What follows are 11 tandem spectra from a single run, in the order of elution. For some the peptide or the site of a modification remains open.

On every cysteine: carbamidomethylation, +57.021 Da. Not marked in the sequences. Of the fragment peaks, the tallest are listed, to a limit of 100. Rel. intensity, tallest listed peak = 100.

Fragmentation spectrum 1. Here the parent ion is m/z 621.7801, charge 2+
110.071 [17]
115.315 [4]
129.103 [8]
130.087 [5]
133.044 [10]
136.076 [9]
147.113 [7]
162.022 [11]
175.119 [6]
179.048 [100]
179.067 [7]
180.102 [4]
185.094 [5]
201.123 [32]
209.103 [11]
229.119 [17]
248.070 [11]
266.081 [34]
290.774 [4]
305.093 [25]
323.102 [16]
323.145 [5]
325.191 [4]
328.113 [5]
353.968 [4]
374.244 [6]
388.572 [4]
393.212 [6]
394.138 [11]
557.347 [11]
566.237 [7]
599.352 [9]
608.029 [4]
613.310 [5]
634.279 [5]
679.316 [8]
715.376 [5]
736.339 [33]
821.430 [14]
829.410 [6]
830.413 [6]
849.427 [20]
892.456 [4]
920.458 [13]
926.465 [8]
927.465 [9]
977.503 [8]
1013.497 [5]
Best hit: AHNQDLGLAGSC
Reliability: 99%
Competing matches: none found
Molecular formula: C49H79N17O19S
Marked peaks: {"H immonium": 110.07, "C(cam) immonium": 133.04, "y1": 179.05, "internal DL-CO": 201.12, "b2": 209.10, "internal DL": 229.12, "y2-H2O": 248.07, "y2": 266.08, "y3-H2O": 305.09, "y3": 323.10, "b3": 323.15, "y4": 394.14, "b5": 566.24, "b6": 679.32, "b7": 736.34, "a8": 821.43, "b8": 849.43, "b9": 920.46}

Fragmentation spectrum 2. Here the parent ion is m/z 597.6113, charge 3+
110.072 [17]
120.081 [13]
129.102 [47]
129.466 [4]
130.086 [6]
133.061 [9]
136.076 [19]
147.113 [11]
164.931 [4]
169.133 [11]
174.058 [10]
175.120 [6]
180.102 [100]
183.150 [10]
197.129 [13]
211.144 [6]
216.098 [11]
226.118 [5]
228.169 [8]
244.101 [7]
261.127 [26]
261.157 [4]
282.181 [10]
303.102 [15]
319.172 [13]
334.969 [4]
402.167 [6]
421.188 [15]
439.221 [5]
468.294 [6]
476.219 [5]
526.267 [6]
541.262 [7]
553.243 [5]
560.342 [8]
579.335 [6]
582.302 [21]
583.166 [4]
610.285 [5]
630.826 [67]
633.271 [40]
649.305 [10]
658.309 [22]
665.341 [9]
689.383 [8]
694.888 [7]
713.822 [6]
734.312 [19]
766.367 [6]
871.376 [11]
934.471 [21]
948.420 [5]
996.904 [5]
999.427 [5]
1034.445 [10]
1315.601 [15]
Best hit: LM(ox)SQPLAYHTPDCNK
Reliability: 99%
Competing matches: none found
Molecular formula: C76H119N21O25S2; Source protein: Betaine--homocysteine S-methyltransferase 1 (BHMT, Q93088)
Marked peaks: {"H immonium": 110.07, "y1-H2O": 129.10, "y1-NH3": 130.09, "Y immonium": 136.08, "y1": 147.11, "b2-CH4SO": 197.13, "b2": 261.13, "y2": 261.16, "internal PLA": 282.18, "y3": 421.19, "b4": 476.22, "y9 2+": 553.24, "internal PLAYH": 582.30, "y5": 633.27, "y11-H2O 2+": 649.31, "y11 2+": 658.31, "y12-NH3 2+": 713.82, "y6": 734.31, "y7": 871.38, "y8": 1034.45, "y11": 1315.60}

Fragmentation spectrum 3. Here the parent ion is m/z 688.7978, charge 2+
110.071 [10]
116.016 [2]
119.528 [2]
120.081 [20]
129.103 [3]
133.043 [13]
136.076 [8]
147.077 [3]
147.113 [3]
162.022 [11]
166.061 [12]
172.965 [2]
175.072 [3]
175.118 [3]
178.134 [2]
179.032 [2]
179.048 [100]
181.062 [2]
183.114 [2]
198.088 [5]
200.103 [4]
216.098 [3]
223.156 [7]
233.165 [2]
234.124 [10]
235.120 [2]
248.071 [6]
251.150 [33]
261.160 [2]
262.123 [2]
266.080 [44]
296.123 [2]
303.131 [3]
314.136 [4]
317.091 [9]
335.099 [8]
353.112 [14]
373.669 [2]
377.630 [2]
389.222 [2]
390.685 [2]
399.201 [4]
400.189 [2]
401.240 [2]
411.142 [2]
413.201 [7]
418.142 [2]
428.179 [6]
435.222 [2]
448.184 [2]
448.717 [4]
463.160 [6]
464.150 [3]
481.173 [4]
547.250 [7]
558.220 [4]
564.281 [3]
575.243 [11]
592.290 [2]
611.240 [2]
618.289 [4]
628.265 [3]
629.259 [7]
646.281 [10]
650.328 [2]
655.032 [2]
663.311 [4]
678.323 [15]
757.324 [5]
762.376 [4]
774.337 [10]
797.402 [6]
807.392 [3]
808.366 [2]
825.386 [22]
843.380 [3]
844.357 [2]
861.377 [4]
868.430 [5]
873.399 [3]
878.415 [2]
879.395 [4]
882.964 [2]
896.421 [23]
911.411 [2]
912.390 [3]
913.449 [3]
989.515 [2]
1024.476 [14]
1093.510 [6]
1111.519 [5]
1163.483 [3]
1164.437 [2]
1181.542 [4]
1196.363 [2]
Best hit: LHPTDNFAQSSC
Reliability: 99%
Competing matches: none found
Molecular formula: C57H85N17O21S; Source protein: Phenazine biosynthesis-like domain-containing protein (PBLD, P30039)
Marked peaks: {"H immonium": 110.07, "F immonium": 120.08, "C(cam) immonium": 133.04, "internal SS-CO": 147.08, "internal SS": 175.07, "y1": 179.05, "internal QS-H2O": 198.09, "internal AQ": 200.10, "internal QS": 216.10, "a2": 223.16, "internal HP": 235.12, "y2-H2O": 248.07, "b2": 251.15, "y2": 266.08, "internal PTD-H2O": 296.12, "internal QSS": 303.13, "internal PTD": 314.14, "y3-H2O": 335.10, "y3": 353.11, "b7 2+": 413.20, "internal PTDN": 428.18, "internal DNFA": 448.18, "b8 2+": 448.72, "y4-H2O": 463.16, "y4-NH3": 464.15, "y4": 481.17, "b10-H2O 2+": 547.25, "b5": 564.28, "internal PTDNF": 575.24, "internal PTDNFA": 646.28, "a6": 650.33, "b6": 678.32, "b7-H2O": 807.39, "b7-NH3": 808.37, "b7": 825.39, "a8": 868.43, "b8-H2O": 878.42, "b8-NH3": 879.40, "b8": 896.42, "b9": 1024.48, "b10-H2O": 1093.51, "b10": 1111.52, "b11-NH3": 1181.54}

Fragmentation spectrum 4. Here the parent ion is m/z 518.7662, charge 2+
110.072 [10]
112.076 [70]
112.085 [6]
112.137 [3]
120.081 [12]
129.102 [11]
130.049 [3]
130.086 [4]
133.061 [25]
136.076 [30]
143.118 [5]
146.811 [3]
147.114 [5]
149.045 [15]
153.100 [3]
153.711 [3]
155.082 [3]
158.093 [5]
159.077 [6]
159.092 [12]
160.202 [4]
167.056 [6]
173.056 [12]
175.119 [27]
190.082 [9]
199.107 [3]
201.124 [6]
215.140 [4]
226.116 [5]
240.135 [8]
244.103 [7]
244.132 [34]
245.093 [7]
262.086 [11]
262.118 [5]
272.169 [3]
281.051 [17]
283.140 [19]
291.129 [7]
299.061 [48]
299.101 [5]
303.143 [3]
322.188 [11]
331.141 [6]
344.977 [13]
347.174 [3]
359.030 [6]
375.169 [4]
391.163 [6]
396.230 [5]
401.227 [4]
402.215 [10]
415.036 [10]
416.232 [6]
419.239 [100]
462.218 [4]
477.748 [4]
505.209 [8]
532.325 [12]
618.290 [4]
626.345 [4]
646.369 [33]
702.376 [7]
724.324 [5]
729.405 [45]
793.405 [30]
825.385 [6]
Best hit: (fo)-SKM(ox)NIPFR
Reliability: 70%
Competing matches: SK(fo)M(ox)NIPFR, probability 15%; anything else, probability 15%
The site of the modification is ambiguous.
Source protein: Phosphoserine aminotransferase (PSAT1, Q9Y617)
Marked peaks for the first candidate: {"F immonium": 120.08, "y1-NH3": 158.09, "y1": 175.12, "b2-H2O": 226.12, "b4-H2O 2+": 244.10, "b2": 244.13, "y2": 322.19, "internal M(ox)NI": 375.17, "b3": 391.16, "y3-H2O": 401.23, "y3-NH3": 402.22, "y3": 419.24, "b4": 505.21, "y4": 532.33, "b5": 618.29, "y5": 646.37, "y6-CH4SO": 729.41, "y6": 793.41}

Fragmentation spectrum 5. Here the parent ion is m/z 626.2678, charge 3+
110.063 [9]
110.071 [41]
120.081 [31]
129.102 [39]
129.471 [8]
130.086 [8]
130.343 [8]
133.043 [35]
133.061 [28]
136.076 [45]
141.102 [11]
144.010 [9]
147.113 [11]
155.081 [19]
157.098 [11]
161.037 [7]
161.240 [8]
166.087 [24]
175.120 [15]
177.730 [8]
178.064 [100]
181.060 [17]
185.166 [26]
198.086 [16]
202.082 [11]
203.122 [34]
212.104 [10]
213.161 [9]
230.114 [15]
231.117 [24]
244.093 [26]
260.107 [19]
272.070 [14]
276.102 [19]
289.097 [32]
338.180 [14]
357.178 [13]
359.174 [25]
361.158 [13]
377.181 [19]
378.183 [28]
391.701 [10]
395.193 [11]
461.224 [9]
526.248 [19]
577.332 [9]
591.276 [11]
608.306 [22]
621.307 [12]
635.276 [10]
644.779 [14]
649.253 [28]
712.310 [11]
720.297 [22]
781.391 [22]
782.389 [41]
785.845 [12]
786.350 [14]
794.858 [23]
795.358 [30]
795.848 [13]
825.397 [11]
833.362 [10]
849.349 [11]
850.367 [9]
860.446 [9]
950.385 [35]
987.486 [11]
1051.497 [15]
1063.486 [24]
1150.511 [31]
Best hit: CQPGFHSLTEAGCRPC
Reliability: 99%
Competing matches: none found
Molecular formula: C76H117N25O25S3; Source protein: Laminin subunit gamma-1 (LAMC1, P11047)
Marked peaks: {"H immonium": 110.07, "F immonium": 120.08, "a1": 133.04, "y1-H2O": 161.04, "b2-NH3": 272.07, "y2": 276.10, "b2": 289.10, "y11-H2O 2+": 635.28, "y5": 649.25, "y6": 720.30, "y14-H2O 2+": 785.85, "y14-NH3 2+": 786.35, "y14 2+": 794.86, "y14 2+ isotope": 795.36, "y7": 849.35, "y15-NH3 2+": 850.37, "y8": 950.39, "y9": 1063.49, "y10": 1150.51}

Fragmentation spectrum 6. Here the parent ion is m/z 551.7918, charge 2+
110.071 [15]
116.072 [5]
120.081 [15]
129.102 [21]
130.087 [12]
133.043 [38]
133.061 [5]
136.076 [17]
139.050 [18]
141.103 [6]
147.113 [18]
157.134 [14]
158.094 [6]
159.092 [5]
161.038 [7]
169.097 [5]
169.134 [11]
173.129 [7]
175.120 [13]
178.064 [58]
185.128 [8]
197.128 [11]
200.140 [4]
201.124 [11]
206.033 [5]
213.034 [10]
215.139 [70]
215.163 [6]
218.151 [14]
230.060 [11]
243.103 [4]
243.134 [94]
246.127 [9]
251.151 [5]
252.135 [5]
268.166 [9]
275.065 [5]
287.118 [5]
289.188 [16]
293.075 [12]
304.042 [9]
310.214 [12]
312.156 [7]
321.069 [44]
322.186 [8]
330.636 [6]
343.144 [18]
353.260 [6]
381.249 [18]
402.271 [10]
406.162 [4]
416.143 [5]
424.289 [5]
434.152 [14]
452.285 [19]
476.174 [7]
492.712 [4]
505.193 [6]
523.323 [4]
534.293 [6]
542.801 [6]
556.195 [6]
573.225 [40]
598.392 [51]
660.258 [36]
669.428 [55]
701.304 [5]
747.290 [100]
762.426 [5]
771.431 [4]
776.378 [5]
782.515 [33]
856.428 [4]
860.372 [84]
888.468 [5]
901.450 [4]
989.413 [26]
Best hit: CCIAPVLAAK
Reliability: 99%
Competing matches: none found
Molecular formula: C47H83N13O13S2; Source protein: Glutamine amidotransferase-like class 1 domain-containing protein 3, mitochondrial (GATD3, P0DPI2)
Marked peaks: {"y1-H2O": 129.10, "y1-NH3": 130.09, "a1": 133.04, "y1": 147.11, "y2-H2O": 200.14, "y2-NH3": 201.12, "y2": 218.15, "internal APV": 268.17, "y3": 289.19, "a2": 293.08, "internal PVL": 310.21, "b2": 321.07, "internal IAPV": 381.25, "y4": 402.27, "a3": 406.16, "b3-H2O": 416.14, "b3": 434.15, "internal PVLAA": 452.29, "b4": 505.19, "y6": 598.39, "y7": 669.43, "b6": 701.30, "y8": 782.52}

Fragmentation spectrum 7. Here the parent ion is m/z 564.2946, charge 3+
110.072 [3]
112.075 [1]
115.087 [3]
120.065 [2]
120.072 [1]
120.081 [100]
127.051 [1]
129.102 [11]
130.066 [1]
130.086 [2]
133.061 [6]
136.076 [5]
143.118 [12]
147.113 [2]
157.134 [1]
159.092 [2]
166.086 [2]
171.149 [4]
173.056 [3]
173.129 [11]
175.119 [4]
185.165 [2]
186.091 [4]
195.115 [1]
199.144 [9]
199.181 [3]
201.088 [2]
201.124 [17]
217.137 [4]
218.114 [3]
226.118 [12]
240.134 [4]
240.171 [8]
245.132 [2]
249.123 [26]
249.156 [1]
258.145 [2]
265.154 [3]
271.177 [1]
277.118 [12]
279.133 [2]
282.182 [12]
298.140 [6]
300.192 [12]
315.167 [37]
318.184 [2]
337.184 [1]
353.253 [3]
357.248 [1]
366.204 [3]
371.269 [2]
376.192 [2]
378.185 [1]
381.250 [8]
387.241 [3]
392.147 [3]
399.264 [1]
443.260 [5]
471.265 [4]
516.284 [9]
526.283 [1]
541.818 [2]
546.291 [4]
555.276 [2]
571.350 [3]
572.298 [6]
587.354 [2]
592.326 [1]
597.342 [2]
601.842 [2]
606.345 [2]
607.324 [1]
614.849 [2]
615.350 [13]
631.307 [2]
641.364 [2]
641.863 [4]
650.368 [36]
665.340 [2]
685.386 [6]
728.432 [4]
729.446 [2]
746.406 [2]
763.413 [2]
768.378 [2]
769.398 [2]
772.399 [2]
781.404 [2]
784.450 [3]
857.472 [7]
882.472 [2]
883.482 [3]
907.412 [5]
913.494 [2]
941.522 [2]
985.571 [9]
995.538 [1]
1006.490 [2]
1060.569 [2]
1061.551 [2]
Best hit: FEDPK(me)FEVIEKPQA
Reliability: 90%
Competing matches: none found
Molecular formula: C79H119N17O24; Source protein: ATP synthase peripheral stalk subunit F6, mitochondrial (ATP5PF, P18859)
Marked peaks: {"F immonium": 120.08, "y2-NH3": 201.09, "y2": 218.11, "internal PQ": 226.12, "internal EK-H2O": 240.13, "internal PK(me)": 240.17, "a2": 249.12, "internal EK": 258.15, "b2": 277.12, "y3-NH3": 298.14, "y3": 315.17, "internal PK(me)F": 387.24, "b3": 392.15, "y4": 443.26, "internal PK(me)FE": 516.28, "y5-NH3": 555.28, "y5": 572.30, "y10 2+": 601.84, "internal PK(me)FEV": 615.35, "b5": 631.31, "y11-H2O 2+": 641.36, "y11-NH3 2+": 641.86, "y11 2+": 650.37, "y6": 685.39, "internal PK(me)FEVI": 728.43, "y13-H2O 2+": 763.41, "y13 2+": 772.40, "y7": 784.45, "b7": 907.41, "y8": 913.49, "b8": 1006.49, "y9": 1060.57}

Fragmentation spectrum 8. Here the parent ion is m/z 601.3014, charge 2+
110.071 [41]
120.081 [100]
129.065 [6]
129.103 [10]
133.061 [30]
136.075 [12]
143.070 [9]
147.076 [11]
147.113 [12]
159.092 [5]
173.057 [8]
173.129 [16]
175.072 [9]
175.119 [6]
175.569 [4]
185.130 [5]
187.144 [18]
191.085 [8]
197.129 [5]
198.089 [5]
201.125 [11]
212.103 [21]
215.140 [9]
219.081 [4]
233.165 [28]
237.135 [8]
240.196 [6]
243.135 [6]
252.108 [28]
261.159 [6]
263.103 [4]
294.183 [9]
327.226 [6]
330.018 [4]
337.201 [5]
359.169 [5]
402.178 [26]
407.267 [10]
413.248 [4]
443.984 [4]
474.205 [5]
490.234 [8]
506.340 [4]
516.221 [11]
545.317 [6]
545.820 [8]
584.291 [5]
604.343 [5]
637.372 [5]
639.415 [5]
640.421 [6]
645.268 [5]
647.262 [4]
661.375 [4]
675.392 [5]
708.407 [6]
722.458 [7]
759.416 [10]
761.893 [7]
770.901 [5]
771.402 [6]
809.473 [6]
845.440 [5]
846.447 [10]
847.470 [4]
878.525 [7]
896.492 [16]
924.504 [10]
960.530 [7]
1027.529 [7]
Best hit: SSMSTAMVIFK
Reliability: 99%
Competing matches: none found
Molecular formula: C52H88N12O16S2; Source protein: Cubilin (CUBN, O60494)
Marked peaks: {"F immonium": 120.08, "y1-H2O": 129.10, "a2": 147.08, "y1": 147.11, "b2": 175.07, "y2": 294.18, "y3": 407.27, "y4": 506.34, "y5": 637.37, "y6": 708.41, "y7": 809.47, "y8": 896.49, "y9": 1027.53}

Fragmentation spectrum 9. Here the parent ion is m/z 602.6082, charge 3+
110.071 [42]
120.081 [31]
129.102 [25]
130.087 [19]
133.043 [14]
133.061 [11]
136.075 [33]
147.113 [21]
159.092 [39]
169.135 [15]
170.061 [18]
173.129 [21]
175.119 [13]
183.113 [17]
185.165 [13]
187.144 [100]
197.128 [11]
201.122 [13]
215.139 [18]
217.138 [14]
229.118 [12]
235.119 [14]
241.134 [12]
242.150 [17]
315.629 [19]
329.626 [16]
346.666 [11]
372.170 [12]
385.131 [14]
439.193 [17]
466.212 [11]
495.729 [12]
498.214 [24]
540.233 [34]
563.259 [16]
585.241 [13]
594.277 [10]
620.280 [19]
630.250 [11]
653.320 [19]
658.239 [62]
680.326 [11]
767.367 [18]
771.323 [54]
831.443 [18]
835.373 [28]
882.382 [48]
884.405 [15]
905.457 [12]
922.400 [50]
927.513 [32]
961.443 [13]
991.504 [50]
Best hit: CSHLCLLSSQGPHFY
Reliability: 99%
Competing matches: none found
Molecular formula: C79H116N22O23S2; Source protein: Low-density lipoprotein receptor-related protein 2 (LRP2, P98164)
Marked peaks: {"H immonium": 110.07, "F immonium": 120.08, "a1": 133.04, "Y immonium": 136.08, "b5 2+": 329.63, "b3": 385.13, "y3": 466.21, "b4": 498.21, "y4": 563.26, "y5": 620.28, "a5": 630.25, "b5": 658.24, "b6": 771.32, "y7": 835.37, "b7": 884.41, "y8": 922.40}

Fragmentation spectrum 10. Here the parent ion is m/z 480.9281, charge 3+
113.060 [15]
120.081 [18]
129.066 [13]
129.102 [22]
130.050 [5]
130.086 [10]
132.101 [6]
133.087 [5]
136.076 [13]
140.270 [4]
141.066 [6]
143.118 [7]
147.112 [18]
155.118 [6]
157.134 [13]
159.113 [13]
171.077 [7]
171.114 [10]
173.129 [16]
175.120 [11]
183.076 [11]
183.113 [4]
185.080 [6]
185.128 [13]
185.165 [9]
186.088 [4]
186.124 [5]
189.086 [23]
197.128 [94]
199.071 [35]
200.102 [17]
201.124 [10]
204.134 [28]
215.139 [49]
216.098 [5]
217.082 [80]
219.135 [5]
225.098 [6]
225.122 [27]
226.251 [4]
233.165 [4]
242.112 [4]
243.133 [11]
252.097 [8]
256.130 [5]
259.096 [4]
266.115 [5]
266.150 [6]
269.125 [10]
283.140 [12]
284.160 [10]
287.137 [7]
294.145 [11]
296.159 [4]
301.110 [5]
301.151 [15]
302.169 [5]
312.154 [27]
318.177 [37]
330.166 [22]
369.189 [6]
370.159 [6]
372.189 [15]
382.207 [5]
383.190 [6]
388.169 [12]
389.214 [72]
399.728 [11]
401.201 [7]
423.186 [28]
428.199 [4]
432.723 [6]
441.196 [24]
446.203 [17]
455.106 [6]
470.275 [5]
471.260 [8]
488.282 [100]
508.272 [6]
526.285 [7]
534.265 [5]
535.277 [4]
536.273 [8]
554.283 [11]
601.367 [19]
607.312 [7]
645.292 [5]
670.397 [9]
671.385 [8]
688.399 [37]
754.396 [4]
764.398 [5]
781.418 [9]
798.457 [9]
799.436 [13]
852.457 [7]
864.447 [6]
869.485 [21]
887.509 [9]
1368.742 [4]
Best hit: no reliable match

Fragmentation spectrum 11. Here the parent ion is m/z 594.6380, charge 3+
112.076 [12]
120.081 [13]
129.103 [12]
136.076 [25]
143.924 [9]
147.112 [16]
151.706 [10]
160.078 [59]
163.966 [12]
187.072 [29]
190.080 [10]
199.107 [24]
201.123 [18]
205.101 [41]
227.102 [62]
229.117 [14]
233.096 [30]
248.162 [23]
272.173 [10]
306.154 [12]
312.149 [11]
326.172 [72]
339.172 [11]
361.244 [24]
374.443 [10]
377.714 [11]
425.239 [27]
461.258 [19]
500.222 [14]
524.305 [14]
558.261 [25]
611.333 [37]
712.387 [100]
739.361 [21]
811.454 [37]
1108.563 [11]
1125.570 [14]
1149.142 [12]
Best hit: MTPEVVGEQVTSYLTK
Reliability: 99%
Competing matches: none found
Molecular formula: C78H128N18O27S; Source protein: Cytosolic non-specific dipeptidase (CNDP2, Q96KP4)
Marked peaks: {"y1-H2O": 129.10, "Y immonium": 136.08, "y1": 147.11, "internal GE": 187.07, "internal TP": 199.11, "internal VT": 201.12, "a2": 205.10, "internal PE": 227.10, "internal EV": 229.12, "b2": 233.10, "y2": 248.16, "internal PEV": 326.17, "y3": 361.24, "internal PEVV": 425.24, "y8-H2O 2+": 461.26, "y4": 524.31, "b5": 558.26, "y5": 611.33, "y6": 712.39, "y7": 811.45, "y10-NH3": 1108.56, "y10": 1125.57}

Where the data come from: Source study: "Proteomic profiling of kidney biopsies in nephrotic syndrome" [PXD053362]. Organism(s): Homo sapiens. Kidney biopsies from children and adults with idiopathic nephrotic syndrome, classified as minimal change disease or focal segmental glomerulosclerosis across three age groups, were laser-microdissected into glomeruli and tubulointerstitium and analysed by label-free proteomics. The aim was to find proteomic patterns related to histological pattern and age. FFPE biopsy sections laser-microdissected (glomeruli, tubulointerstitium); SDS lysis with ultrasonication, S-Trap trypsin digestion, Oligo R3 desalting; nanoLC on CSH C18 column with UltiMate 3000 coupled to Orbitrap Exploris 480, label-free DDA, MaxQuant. Sample conditions: material: laser-microdissected kidney biopsy tissue (FFPE); clinical group: idiopathic nephrotic syndrome. Protease for the digest: trypsin. The instrument in this experiment was Orbitrap Exploris 480; ions were fragmented by HCD.